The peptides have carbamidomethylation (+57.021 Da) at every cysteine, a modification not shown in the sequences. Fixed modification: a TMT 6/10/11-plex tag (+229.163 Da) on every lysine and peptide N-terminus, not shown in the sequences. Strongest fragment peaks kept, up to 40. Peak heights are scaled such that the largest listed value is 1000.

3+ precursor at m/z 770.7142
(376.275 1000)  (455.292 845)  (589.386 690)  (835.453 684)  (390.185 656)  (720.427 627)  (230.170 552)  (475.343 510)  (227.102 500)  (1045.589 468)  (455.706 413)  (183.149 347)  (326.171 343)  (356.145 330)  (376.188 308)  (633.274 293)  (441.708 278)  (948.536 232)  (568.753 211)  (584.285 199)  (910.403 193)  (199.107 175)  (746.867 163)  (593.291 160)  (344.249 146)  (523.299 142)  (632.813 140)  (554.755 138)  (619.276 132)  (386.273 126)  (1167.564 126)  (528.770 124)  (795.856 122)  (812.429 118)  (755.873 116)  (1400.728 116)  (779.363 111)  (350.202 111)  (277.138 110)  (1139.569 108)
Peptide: RS(ph)PEMPEEPLDMNVK
Estimated confidence: high
Next best: -
PTMs: phosphorylation on S2; Elemental formula: C90[13C]8H163N22[15N]2O33PS2; Theoretical neutral mass: 2309.1203 Da; Error: +0.2 ppm; Explained intensity: 84%
Labelled peaks:
(376.275 1000)(y(1))  (455.292 845)(b(2)-H3PO4)  (589.386 690)(y(3))  (835.453 684)(y(5))  (390.185 656)(b(4)^2)  (720.427 627)(y(4))  (230.170 552)(intact tag)  (475.343 510)(y(2))  (227.102 500)(int PE)  (1045.589 468)(y(7))  (455.706 413)(b(5)^2)  (183.149 347)(unassigned)  (326.171 343)(int PLD)  (356.145 330)(int PEE)  (376.188 308)(unassigned)  (633.274 293)(b(8)^2)  (441.708 278)(unassigned)  (948.536 232)(y(6))  (568.753 211)(b(7)^2)  (584.285 199)(b(8)-H3PO4^2)  (910.403 193)(b(5))  (199.107 175)(int PE-CO)  (746.867 163)(b(11)-H3PO4^2)  (593.291 160)(unassigned)  (344.249 146)(unassigned)  (523.299 142)(y(7)^2)  (632.813 140)(b(9)-H3PO4^2)  (554.755 138)(unassigned)  (619.276 132)(unassigned)  (386.273 126)(b(1))  (1167.564 126)(b(8)-H3PO4)  (528.770 124)(unassigned)  (795.856 122)(b(11)^2)  (812.429 118)(b(5)-H3PO4)  (755.873 116)(unassigned)  (1400.728 116)(y(10))  (779.363 111)(b(4))  (350.202 111)(unassigned)  (277.138 110)(b(2)^2)  (1139.569 108)(unassigned)

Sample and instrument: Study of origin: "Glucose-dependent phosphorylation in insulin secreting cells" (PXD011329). Sample: Rattus norvegicus. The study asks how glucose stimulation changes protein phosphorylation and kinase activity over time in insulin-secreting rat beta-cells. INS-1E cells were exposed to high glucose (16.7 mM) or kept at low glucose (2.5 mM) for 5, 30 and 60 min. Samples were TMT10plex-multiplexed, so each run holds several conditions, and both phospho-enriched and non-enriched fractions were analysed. The sample: strain: INS-1E; material: cell lysate; medium: Krebs-Ringer bicarbonate HEPES buffer; extract: TiO2 phosphopeptide-enriched; multiplexed conditions: high glucose 16.7 mM and low glucose 2.5 mM at 5, 30 and 60 min. The digestion used trypsin. The data come from LTQ Orbitrap Elite.